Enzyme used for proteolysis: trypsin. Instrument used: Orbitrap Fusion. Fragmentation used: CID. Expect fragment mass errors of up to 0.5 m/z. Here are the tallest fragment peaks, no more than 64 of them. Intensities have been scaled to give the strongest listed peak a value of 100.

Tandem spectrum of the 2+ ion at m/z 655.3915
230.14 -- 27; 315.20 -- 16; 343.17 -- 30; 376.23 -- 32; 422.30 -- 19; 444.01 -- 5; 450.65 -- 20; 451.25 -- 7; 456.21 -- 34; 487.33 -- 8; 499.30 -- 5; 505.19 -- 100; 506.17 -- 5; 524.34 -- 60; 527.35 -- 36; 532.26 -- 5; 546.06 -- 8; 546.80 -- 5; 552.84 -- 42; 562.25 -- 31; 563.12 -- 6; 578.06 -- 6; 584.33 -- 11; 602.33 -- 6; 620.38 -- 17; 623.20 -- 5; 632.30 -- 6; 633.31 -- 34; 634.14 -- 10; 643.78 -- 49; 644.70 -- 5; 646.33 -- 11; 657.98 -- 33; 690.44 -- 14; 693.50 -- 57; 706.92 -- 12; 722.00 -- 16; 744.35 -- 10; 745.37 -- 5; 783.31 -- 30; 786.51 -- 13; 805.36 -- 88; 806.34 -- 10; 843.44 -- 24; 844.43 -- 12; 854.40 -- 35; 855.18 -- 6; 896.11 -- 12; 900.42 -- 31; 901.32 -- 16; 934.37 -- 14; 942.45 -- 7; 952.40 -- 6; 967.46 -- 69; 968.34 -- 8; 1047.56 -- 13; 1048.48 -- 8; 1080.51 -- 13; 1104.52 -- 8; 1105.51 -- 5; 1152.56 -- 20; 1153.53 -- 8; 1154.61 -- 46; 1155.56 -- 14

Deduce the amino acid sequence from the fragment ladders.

From precursor m/z 655.3915 and charge 2+, the neutral mass comes to 1308.768 Da.

For the y series, read from the C-terminus and start from water plus a proton (19.018):
y1 376.23: +357.21 = K(+229.16)
y2 505.19: +128.96 = E
y3 620.38: +115.19 = D
y4 783.31: +162.93 = Y
y5 854.40: +71.09 = A
y6 967.46: +113.06 = L/I
Last y ion to whole peptide (MH+): 342.32 = L/I with the terminal +229.16

From the N-terminus, the b series, with one proton (1.007) as its origin:
b1 343.17: +342.16 = L/I with the terminal +229.16
b2 456.21: +113.04 = L/I
b3 527.35: +71.14 = A
b4 690.44: +163.09 = Y
b5 805.36: +114.92 = D
b6 934.37: +129.01 = E
Last b ion to MH+ minus water: 357.40 = K(+229.16)

The matched peptide reads [TMT6plex]-ILAYDEK[TMT6plex] and has a calculated mass of 1308.769 Da. The ladders do not distinguish L from I.

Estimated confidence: 99%
Annotation:
y1 376.23
y2 505.19
y3 620.38
y4 783.31
y5 854.40
y6 967.46
b1 343.17
b2 456.21
b3 527.35
b4 690.44
b5 805.36
b6 934.37
y2-H2O 487.33
y3-H2O 602.33
a1 315.20
a3 499.30
precursor-H2O 2+ 646.33
y2 isotope 506.17
b5 isotope 806.34
y6 isotope 968.34